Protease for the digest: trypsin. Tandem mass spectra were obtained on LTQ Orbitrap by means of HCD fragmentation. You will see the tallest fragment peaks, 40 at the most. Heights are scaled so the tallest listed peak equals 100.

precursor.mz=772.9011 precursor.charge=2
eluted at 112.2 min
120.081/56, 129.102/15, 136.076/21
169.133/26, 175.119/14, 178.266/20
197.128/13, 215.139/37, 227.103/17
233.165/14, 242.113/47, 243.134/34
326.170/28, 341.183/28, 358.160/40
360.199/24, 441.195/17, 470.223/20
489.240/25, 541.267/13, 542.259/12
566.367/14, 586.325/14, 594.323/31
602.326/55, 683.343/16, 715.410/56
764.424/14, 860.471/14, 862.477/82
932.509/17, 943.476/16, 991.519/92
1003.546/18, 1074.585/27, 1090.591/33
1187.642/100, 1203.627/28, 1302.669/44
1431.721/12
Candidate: IEDPVEFILEANR, 99%
Mods: none
Calculated mass: 1543.7882 Da
Mass error: -0.4 ppm
Explained intensity: 71%
Bond coverage: 11 of 12
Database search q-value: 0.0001
Residues the ladder does not order: A11-N12
Assigned peaks:
120.081/56 "immonium F", 129.102/15 "?", 136.076/21 "?"
169.133/26 "PV-CO internal", 175.119/14 "y_1", 178.266/20 "?"
197.128/13 "PV internal", 215.139/37 "a_2", 227.103/17 "?"
233.165/14 "?", 242.113/47 "?", 243.134/34 "b_2"
326.170/28 "PVE internal", 341.183/28 "?", 358.160/40 "b_3"
360.199/24 "y_3", 441.195/17 "EDPV internal", 470.223/20 "?"
489.240/25 "y_4", 541.267/13 "?", 542.259/12 "?"
566.367/14 "?", 586.325/14 "PVEFI internal", 594.323/31 "y_10^2"
602.326/55 "y_5", 683.343/16 "?", 715.410/56 "y_6"
764.424/14 "?", 860.471/14 "?", 862.477/82 "y_7"
932.509/17 "?", 943.476/16 "b_8", 991.519/92 "y_8"
1003.546/18 "?", 1074.585/27 "?", 1090.591/33 "y_9"
1187.642/100 "y_10", 1203.627/28 "?", 1302.669/44 "y_11"
1431.721/12 "y_12"